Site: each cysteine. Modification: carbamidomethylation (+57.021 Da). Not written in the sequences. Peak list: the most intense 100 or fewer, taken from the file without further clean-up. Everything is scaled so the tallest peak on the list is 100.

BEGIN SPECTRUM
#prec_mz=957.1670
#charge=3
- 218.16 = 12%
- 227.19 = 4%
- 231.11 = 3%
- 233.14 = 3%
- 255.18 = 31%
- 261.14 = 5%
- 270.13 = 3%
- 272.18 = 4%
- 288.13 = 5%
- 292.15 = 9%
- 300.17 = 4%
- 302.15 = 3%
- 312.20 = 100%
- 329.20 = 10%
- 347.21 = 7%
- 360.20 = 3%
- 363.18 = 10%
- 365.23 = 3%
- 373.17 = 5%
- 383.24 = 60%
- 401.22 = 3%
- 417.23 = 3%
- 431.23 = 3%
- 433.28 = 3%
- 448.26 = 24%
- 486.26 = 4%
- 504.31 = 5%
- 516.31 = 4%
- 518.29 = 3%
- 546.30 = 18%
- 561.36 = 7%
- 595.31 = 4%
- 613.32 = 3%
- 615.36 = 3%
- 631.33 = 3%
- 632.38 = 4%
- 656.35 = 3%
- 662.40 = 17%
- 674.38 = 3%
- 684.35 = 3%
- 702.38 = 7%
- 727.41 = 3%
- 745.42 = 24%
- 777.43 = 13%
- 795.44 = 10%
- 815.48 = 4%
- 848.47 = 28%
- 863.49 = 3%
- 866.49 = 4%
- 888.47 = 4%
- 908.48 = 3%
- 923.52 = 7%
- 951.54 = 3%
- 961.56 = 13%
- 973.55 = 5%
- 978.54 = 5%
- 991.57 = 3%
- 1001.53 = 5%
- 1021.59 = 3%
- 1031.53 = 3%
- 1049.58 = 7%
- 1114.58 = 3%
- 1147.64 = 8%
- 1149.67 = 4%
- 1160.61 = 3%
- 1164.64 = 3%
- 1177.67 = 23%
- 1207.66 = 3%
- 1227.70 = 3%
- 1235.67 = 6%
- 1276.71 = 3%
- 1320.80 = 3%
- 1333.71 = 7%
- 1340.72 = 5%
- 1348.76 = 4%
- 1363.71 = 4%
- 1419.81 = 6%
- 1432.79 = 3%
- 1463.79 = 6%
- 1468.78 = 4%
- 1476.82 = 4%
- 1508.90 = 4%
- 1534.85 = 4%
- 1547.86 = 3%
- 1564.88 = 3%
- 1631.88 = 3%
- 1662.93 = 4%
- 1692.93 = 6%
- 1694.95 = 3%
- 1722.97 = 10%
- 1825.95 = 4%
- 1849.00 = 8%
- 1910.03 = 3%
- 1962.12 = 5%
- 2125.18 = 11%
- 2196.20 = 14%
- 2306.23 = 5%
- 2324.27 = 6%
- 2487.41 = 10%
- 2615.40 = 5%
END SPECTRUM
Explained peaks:
mz,ion
218.16,y2+
227.19,a2+
255.18,b2+
312.20,b3+
329.20,y3-H2O+
347.21,y3+
365.23,b4-H2O+
383.24,b4+
431.23,y4-NH3+
448.26,y4+
518.29,a5+
546.30,b5+
561.36,y5+
656.35,b6-H2O+
662.40,y6+
674.38,b6+
727.41,b7-H2O+
745.42,b7+
777.43,y7+
848.47,y8+
908.48,b8+
961.56,y9+
1021.59,b9+
1147.64,y10+
1149.67,a10+
1160.61,b10-NH3+
1177.67,b10+
1276.71,y11+
1333.71,y12+
1419.81,b12-H2O+
1432.79,y13+
1692.93,y15+
1722.97,b15+
1849.00,y16+
1962.12,y17+
2125.18,y18+
2196.20,y19+
2306.23,y20-H2O+
2324.27,y20+
2487.41,y21+
2615.40,y23+
First choice: (fo)-LLGAYQAYLRPYVGEWLADTITEAK
Certainty: 90%
Could also be: none in contention
Mods: formylation on the N-terminus
Molecular formula: C134H201N31O39
Intensity explained: 69%
Taxon: Sparus aurata
Observed mass: 2868.479 Da

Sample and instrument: The sample was sourced from Sparus aurata. Liver lysed in urea/thiourea/CHAPS buffer with TissueLyser; filter-aided sample preparation (reduction, alkylation, trypsin); nanoLC (NanoAcquity) coupled to Q-TOF Ultima MS/MS; Sequest-HT in Proteome Discoverer; label-free quantification. Sample details: material: liver (pool of three fish); time: t2 (end of 4-week cold maintenance at 11 °C); medium: experimental feed formulation; setting: recirculating aquaculture system tanks; extract: urea/thiourea/CHAPS protein extract, filter-aided tryptic digest. Protein cleavage by trypsin. MS used: Q-Tof Ultima. Low-resolution MS/MS; allow 0.5 m/z on fragment masses.